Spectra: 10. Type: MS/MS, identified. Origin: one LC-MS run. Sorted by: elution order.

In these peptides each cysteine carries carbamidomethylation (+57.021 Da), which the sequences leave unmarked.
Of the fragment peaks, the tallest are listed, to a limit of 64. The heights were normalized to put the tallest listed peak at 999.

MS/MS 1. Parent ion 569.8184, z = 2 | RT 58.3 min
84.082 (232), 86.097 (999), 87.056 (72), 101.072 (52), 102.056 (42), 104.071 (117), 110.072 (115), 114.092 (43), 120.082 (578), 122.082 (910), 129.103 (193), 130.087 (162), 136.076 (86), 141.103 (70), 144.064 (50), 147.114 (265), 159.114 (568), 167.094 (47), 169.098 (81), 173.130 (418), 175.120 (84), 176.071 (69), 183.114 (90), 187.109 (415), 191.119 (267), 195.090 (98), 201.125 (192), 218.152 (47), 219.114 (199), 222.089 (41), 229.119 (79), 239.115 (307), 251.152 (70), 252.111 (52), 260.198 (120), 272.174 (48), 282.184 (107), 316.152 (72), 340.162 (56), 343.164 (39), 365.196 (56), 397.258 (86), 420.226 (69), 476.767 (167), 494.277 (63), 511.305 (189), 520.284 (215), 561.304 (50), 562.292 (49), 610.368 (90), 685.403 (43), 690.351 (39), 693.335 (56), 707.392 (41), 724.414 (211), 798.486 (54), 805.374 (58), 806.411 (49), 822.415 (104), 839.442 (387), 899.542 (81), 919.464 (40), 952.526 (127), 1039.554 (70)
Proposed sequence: VSLDNVNHLK
Conf.: 0.99
Theoretical neutral mass: 1137.6142 Da
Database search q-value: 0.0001
Precursor neutral mass: 1137.622 Da
Fragment assignments: y1 (147.11), y2 (260.20), y3 (397.26), y4 (511.31), y5 (610.37), y6 (724.41), y7 (839.44), y7 2+ (420.23), y8 (952.53), y8 2+ (476.77), y9 (1039.55), y9 2+ (520.28), b2 (187.11), y1-H2O (129.10), y1-NH3 (130.09), y4-NH3 (494.28), y6-NH3 (707.39), y7-NH3 (822.42), b2-H2O (169.10), b3-H2O (282.18), a2 (159.11), prec-NH3 2+ (561.30), internal SL-CO (173.13), internal SL-H2O (183.11), internal SL (201.13), internal LD (229.12), internal HL (251.15), internal NH (252.11), internal SLD (316.15), internal LDN (343.16), internal NHL (365.20), immonium K-NH3 (84.08), immonium L/I (86.10), immonium N (87.06), immonium H (110.07)

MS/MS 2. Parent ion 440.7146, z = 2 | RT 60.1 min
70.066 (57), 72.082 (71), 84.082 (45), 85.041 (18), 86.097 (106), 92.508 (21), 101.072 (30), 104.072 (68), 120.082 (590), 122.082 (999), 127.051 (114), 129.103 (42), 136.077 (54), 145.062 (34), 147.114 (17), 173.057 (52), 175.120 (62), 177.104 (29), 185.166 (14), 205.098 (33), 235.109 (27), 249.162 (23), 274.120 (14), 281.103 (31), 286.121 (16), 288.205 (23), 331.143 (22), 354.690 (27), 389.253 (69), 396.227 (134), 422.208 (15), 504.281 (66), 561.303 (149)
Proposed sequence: GDFGDTLR
Conf.: 0.99
Theoretical neutral mass: 879.4086 Da
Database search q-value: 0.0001
Precursor neutral mass: 879.415 Da
Fragment assignments: y1 (175.12), y2 (288.21), y3 (389.25), y4 (504.28), y5 (561.30), y6 2+ (354.69), b2 (173.06), a2 (145.06), immonium L/I (86.10), immonium F (120.08)

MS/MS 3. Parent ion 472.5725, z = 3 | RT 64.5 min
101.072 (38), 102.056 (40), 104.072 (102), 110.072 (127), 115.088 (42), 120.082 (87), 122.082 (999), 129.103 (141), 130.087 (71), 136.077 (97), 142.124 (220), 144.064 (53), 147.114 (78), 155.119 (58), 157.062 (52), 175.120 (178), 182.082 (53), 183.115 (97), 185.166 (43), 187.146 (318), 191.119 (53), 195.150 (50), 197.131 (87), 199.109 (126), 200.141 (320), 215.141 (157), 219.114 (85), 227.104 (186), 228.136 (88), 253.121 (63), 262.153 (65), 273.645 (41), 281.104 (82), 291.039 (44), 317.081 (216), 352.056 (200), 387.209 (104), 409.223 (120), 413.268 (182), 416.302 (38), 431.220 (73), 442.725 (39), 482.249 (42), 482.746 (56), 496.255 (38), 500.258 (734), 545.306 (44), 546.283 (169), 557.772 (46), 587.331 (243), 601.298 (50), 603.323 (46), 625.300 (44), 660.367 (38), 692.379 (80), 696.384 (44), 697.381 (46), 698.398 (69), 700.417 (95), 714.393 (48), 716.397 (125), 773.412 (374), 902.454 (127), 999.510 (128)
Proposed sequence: ITSDPEGGLHFSR
Conf.: 0.99
Theoretical neutral mass: 1414.6841 Da
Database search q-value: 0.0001
Precursor neutral mass: 1414.696 Da
Fragment assignments: y1 (175.12), y2 (262.15), y3 (409.22), y4 (546.28), y4 2+ (273.65), y6 (716.40), y7 (773.41), y7 2+ (387.21), y8 (902.45), y9 (999.51), y9 2+ (500.26), y10 2+ (557.77), b2 (215.14), y8-H2O 2+ (442.73), b2-H2O (197.13), a2 (187.15), internal GGL (228.14), immonium E (102.06), immonium H (110.07), immonium F (120.08)

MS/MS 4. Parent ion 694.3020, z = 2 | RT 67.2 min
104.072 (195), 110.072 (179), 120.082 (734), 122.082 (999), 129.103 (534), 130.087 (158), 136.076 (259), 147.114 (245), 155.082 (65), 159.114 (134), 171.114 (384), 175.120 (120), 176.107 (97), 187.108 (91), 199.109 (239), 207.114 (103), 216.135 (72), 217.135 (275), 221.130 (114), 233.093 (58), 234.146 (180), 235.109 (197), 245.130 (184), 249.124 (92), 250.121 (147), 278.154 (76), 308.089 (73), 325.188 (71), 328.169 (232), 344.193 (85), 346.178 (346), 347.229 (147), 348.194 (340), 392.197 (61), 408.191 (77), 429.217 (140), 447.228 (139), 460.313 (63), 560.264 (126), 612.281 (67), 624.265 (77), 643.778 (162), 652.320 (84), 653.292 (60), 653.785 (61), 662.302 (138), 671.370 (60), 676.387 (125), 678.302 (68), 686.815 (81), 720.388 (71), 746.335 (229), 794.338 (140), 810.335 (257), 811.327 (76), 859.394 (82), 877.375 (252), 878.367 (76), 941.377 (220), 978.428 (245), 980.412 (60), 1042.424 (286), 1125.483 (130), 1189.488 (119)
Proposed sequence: TPFTMGETDNM(ox)K
Conf.: 0.90
Other candidates: TPFTM(ox)GETDNMK (0.10)
Positional isomers that this scan does not fully resolve.
Theoretical neutral mass: 1386.5796 Da
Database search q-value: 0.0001
Precursor neutral mass: 1386.589 Da
Fragment assignments for the first candidate: y1 (147.11), y3 (408.19), y5 (624.27), y7 (810.34), y8 (941.38), y9 (1042.42), y10 (1189.49), y11 2+ (643.78), b2 (199.11), b3 (346.18), b4 (447.23), b9 (980.41), y1-H2O (129.10), y1-NH3 (130.09), y3-CH4SO (344.19), y7-CH4SO (746.34), y8-CH4SO (877.38), y9-CH4SO (978.43), b3-H2O (328.17), b4-H2O (429.22), a2 (171.11), prec-CH4SO 2+ (662.30), immonium F (120.08)

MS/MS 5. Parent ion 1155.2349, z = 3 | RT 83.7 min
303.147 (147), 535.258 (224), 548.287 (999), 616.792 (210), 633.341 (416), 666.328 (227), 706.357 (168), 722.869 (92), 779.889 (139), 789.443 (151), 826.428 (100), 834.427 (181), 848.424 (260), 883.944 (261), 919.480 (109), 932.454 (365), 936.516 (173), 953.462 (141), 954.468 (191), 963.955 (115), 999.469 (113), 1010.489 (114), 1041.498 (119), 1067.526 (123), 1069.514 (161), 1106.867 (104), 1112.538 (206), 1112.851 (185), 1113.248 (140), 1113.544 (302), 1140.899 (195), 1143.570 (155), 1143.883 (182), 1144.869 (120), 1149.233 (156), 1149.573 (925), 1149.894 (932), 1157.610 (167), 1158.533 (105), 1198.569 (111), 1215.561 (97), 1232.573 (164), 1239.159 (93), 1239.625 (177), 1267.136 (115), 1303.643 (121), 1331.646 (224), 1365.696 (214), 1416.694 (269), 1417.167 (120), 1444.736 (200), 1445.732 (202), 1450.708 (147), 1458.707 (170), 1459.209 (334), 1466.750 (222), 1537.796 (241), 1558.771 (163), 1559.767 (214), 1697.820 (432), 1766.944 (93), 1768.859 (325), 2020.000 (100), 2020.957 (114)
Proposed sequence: YRLDGTPEHYVINHACATSENVFRPFGQGK
Conf.: 0.99
Theoretical neutral mass: 3462.6528 Da
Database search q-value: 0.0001
Precursor neutral mass: 3462.683 Da
Fragment assignments: y6 (633.34), y7 (789.44), y8 (936.52), y12 (1365.70), y13 (1466.75), y14 (1537.80), y15 (1697.82), y16 (1768.86), y17 2+ (953.46), y18 2+ (1010.49), y26 2+ (1458.71), b4 (548.29), b6 (706.36), b8 (932.45), b9 (1069.51), b9 2+ (535.26), b10 (1232.57), b10 2+ (616.79), b11 (1331.65), b11 2+ (666.33), b12 (1444.74), b12 2+ (722.87), b13 (1558.77), b13 2+ (779.89), b14 2+ (848.42), b15 2+ (883.94), b16 2+ (963.96), b17 2+ (999.47), y8-NH3 (919.48), b2-NH3 (303.15), b10-NH3 (1215.56), prec-H2O 3+ (1149.23), b12 isotope (1445.73), y26 2+ isotope (1459.21), b13 isotope (1559.77)

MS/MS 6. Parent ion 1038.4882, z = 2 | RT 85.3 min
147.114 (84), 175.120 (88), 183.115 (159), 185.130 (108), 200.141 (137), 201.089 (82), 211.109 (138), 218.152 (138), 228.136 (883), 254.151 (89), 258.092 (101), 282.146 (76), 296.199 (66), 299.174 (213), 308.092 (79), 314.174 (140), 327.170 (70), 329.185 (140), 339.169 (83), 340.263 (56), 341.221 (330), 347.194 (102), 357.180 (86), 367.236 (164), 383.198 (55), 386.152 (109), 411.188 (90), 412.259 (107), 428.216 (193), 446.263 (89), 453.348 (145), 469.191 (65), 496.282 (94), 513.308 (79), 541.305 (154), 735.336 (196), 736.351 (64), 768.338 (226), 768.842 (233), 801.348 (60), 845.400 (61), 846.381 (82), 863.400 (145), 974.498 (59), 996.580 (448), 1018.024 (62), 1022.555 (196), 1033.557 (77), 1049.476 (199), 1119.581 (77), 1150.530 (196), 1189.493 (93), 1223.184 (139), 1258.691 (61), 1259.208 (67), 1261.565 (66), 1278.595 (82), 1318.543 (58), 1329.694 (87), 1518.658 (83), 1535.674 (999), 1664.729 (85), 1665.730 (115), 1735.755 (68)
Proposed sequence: LNLAEPCQTWQCEVEAK
Conf.: 0.99
Theoretical neutral mass: 2074.9452 Da
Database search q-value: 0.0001
Precursor neutral mass: 2074.962 Da
Fragment assignments: y1 (147.11), y2 (218.15), y3 (347.19), y4 (446.26), y6 (735.34), y7 (863.40), y8 (1049.48), y9 (1150.53), y10 (1278.60), y12 (1535.67), y12 2+ (768.34), y13 (1664.73), y14 (1735.76), b2 (228.14), b3 (341.22), b4 (412.26), b5 (541.31), y3-H2O (329.19), y7-NH3 (846.38), y10-NH3 (1261.57), y12-NH3 (1518.66), b2-NH3 (211.11), a2 (200.14), a5 (513.31), internal LA (185.13), internal AE (201.09), internal PC (258.09), internal NLA (299.17), internal LAE (314.17), internal PCQ (386.15), internal NLAE (428.22), y12 2+ isotope (768.84), y13 isotope (1665.73)

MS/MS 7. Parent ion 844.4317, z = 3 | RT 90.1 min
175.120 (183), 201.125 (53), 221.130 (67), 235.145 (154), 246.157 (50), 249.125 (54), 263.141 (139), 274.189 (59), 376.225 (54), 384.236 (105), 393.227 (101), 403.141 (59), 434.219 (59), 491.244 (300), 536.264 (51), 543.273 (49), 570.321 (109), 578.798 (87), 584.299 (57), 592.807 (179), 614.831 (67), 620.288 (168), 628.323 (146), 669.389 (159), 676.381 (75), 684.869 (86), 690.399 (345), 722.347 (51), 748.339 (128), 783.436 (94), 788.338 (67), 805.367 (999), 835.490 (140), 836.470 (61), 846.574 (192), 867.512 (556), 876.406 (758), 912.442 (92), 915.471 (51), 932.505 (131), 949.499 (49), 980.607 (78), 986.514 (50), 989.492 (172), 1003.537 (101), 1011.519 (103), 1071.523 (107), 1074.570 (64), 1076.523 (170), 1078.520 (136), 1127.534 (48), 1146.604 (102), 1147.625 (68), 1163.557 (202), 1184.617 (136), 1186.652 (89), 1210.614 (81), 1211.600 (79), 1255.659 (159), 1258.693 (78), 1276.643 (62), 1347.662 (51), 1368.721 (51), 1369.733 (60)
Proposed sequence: RQVWVNCQLALSSLAGQEGCVR
Conf.: 0.99
Theoretical neutral mass: 2530.2533 Da
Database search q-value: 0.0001
Precursor neutral mass: 2530.273 Da
Fragment assignments: y1 (175.12), y2 (274.19), y3 (434.22), y4 (491.24), y5 (620.29), y6 (748.34), y7 (805.37), y8 (876.41), y9 (989.49), y10 (1076.52), y11 (1163.56), y12 (1276.64), y13 (1347.66), b3 (384.24), b4 (570.32), b5 (669.39), b6 (783.44), b8 (1071.52), b8 2+ (536.26), b9 (1184.62), b9 2+ (592.81), b10 (1255.66), b10 2+ (628.32), b11 (1368.72), b11 2+ (684.87), y7-NH3 (788.34), b9-NH3 2+ (584.30), internal LS (201.13), internal NCQ (403.14), b11 isotope (1369.73)

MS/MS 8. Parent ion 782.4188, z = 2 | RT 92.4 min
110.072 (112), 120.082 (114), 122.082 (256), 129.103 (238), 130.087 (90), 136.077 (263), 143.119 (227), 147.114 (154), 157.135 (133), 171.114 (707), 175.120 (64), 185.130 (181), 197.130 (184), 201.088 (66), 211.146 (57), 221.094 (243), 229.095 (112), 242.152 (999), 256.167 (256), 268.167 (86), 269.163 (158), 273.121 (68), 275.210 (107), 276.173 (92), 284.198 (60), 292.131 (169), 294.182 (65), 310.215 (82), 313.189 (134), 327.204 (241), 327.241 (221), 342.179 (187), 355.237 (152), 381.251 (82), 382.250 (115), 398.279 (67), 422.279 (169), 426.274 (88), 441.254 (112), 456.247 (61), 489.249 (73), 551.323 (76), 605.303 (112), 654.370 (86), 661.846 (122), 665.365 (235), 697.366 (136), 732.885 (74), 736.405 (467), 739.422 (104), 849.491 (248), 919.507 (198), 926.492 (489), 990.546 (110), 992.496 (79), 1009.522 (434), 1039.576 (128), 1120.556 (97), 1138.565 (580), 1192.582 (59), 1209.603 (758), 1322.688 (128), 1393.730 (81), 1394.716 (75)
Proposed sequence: VAALAECIANEFKK
Conf.: 0.99
Theoretical neutral mass: 1562.8127 Da
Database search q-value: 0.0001
Precursor neutral mass: 1562.823 Da
Fragment assignments: y1 (147.11), y2 (275.21), y3 (422.28), y4 (551.32), y5 (665.37), y6 (736.41), y7 (849.49), y8 (1009.52), y9 (1138.57), y10 (1209.60), y10 2+ (605.30), y11 (1322.69), y11 2+ (661.85), y12 (1393.73), y12 2+ (697.37), y13 2+ (732.89), b2 (171.11), b3 (242.15), b4 (355.24), b5 (426.27), y1-H2O (129.10), y1-NH3 (130.09), y8-NH3 (992.50), y9-H2O (1120.56), y10-NH3 (1192.58), a2 (143.12), a4 (327.24), a5 (398.28), internal AL-CO (157.14), internal AL (185.13), internal AE (201.09), internal AAL (256.17), internal FK (276.17), internal AALA (327.20), immonium F (120.08)

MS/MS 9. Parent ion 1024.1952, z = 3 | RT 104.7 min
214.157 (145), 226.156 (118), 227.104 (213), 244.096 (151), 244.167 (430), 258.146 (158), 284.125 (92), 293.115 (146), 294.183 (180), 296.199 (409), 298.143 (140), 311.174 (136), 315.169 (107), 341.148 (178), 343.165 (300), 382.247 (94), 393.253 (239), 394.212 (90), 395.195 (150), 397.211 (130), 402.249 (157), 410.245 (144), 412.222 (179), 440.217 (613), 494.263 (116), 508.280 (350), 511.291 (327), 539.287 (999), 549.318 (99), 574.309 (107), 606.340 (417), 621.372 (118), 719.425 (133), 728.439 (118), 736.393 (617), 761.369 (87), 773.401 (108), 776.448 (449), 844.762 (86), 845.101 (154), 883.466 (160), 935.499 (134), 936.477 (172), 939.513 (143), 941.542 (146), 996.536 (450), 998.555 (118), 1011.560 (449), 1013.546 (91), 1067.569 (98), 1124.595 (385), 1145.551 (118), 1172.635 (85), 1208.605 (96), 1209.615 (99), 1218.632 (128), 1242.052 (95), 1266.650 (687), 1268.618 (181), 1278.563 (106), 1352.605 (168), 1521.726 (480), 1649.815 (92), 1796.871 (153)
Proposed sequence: GGEPVVPPVVDLDFKPSSWQYAQCGIPK
Conf.: 0.90
Theoretical neutral mass: 3069.5270 Da
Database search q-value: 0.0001
Precursor neutral mass: 3069.564 Da
Fragment assignments: y2 (244.17), y5 (574.31), y7 (773.40), y8 (936.48), y13 (1521.73), y13 2+ (761.37), y14 (1649.82), y15 (1796.87), y22 2+ (1266.65), b3 (244.10), b4 (341.15), b5 (440.22), b6 (539.29), y2-H2O (226.16), y21-NH3 2+ (1209.62), a5 (412.22), a6 (511.29), internal GEP (284.13), internal VPP (294.18), internal PVV (296.20), internal PVVP (393.25), internal PPVVD (508.28)

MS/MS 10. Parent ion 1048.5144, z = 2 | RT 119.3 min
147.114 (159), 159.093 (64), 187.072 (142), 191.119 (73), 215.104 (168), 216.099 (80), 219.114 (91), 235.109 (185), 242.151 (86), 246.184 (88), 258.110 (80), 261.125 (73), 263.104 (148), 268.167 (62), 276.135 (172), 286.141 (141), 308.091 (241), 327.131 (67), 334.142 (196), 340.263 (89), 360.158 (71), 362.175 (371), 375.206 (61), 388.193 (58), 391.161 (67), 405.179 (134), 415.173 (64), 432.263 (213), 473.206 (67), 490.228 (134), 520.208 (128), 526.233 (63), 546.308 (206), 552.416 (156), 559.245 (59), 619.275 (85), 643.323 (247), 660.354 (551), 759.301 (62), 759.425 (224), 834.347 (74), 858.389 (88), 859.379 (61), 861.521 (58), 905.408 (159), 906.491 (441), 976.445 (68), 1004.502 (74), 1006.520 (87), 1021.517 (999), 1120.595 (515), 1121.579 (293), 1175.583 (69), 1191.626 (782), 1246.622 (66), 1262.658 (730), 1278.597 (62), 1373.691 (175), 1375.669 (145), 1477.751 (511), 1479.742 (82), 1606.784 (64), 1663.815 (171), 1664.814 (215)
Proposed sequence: VDFAGESQAAVDFVNNWVK
Conf.: 0.99
Theoretical neutral mass: 2095.0011 Da
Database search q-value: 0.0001
Precursor neutral mass: 2095.014 Da
Fragment assignments: y1 (147.11), y2 (246.18), y3 (432.26), y4 (546.31), y5 (660.35), y6 (759.43), y7 (906.49), y8 (1021.52), y9 (1120.60), y10 (1191.63), y11 (1262.66), y13 (1477.75), y14 (1606.78), y15 (1663.82), b2 (215.10), b3 (362.18), b5 (490.23), b6 (619.28), b9 (905.41), b10 (976.45), y5-NH3 (643.32), y8-NH3 (1004.50), y12-NH3 (1373.69), internal GE (187.07), internal FA-CO (191.12), internal SQ (216.10), internal FA (219.11), internal DF-CO (235.11), internal AAV (242.15), internal AGE (258.11), internal DF (263.10), internal FAG (276.14), internal AVD (286.14), internal DFA (334.14), internal DFAG (391.16), internal FAGE (405.18), internal NNW (415.17), immonium W (159.09), y15 isotope (1664.81)

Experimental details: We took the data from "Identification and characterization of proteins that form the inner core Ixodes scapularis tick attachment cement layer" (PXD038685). Species listed for the study: Ixodes scapularis and Oryctolagus cuniculus. Sample conditions: extract: urea protein extract, trypsin digest. The digesting enzyme was trypsin. The spectra were recorded on Q Exactive HF.